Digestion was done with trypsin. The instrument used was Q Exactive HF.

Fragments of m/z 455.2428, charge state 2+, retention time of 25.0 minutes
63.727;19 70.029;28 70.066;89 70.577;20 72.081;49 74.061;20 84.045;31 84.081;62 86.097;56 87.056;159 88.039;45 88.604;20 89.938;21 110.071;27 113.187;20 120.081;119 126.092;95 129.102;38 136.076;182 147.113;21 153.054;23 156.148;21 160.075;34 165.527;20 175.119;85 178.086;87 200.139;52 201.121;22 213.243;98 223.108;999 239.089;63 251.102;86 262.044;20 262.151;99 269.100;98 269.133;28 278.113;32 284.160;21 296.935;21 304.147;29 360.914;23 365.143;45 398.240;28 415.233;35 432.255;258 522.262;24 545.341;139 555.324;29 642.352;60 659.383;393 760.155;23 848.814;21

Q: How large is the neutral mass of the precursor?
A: 908.471 Da. Working: subtract the proton mass 1.00728 from the m/z, then multiply by 2.

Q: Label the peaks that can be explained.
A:
  223.108 a(2)
  659.383 y(5)
  432.255 y(3)
  136.076 imm(Y)
  87.056 imm(N)
  545.341 y(4)
  262.151 y(2)
  126.092 imm(K(ac)-NH3)
  251.102 b(2)
  175.119 y(1)
  642.352 y(5)-NH3
  86.097 imm(L/I)
  365.143 b(3)
  415.233 y(3)-NH3
  278.113 internal-YN
  398.240 internal-NIK[Acetyl]

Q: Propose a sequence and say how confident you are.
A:
  SYNIK[Acetyl]SR: 99%

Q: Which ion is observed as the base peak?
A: The peak at m/z 223.108 belongs to a(2), i.e. the first 2 residues (SY), charge 1+, minus CO.

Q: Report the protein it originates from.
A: Rho GDP-dissociation inhibitor 1 (Arhgdia, Q99PT1), residues 174 to 180.